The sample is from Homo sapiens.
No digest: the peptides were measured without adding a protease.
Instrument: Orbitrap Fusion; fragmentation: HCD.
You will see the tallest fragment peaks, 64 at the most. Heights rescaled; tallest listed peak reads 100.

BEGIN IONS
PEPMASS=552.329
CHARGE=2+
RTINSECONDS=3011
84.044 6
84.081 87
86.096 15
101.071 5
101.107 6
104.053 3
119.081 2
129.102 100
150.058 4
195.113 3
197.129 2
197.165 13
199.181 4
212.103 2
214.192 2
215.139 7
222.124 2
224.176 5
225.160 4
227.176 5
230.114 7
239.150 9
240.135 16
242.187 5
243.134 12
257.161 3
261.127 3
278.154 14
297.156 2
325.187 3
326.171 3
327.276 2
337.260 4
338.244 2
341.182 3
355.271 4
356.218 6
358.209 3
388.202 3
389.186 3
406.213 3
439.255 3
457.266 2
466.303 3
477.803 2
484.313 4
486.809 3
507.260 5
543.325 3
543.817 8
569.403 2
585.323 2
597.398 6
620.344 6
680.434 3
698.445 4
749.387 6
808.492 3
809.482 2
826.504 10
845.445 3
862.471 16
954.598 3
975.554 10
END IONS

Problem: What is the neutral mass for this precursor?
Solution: (m/z − 1.00728) × 2 = 1102.643 Da.

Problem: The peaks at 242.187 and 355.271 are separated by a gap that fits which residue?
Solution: The residue mass of leucine or isoleucine (L/I) is 113.084, which matches the gap of 113.084.

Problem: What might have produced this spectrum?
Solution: KLLELTQKM
Match probability: 0.99

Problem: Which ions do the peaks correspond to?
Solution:
| m/z | ion |
|---|---|
| 84.044 | E-H2O immonium |
| 84.081 | K-NH3 immonium |
| 86.096 | L/I immonium |
| 101.071 | Q immonium |
| 101.107 | a1 |
| 104.053 | M immonium |
| 150.058 | y1 |
| 214.192 | a2 |
| 224.176 | b2-H2O |
| 225.160 | b2-NH3 |
| 242.187 | b2 |
| 261.127 | y2-NH3 |
| 278.154 | y2 |
| 327.276 | a3 |
| 337.260 | b3-H2O |
| 338.244 | b3-NH3 |
| 355.271 | b3 |
| 356.218 | int(LLE) |
| 358.209 | int(TQK) |
| 388.202 | y3-H2O |
| 389.186 | y3-NH3 |
| 406.213 | y3 |
| 457.266 | int(LELT) |
| 466.303 | b4-H2O |
| 477.803 | b8++ |
| 484.313 | b4 |
| 507.260 | y4 |
| 543.325 | p-H2O++ |
| 543.817 | p-NH3++ |
| 569.403 | a5 |
| 597.398 | b5 |
| 620.344 | y5 |
| 680.434 | b6-H2O |
| 698.445 | b6 |
| 749.387 | y6 |
| 808.492 | b7-H2O |
| 809.482 | b7-NH3 |
| 826.504 | b7 |
| 845.445 | y7-NH3 |
| 862.471 | y7 |
| 954.598 | b8 |
| 975.554 | y8 |

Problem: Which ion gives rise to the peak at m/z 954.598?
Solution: m/z 954.598: b8, the first 8 residues (KLLELTQK), charge 1+.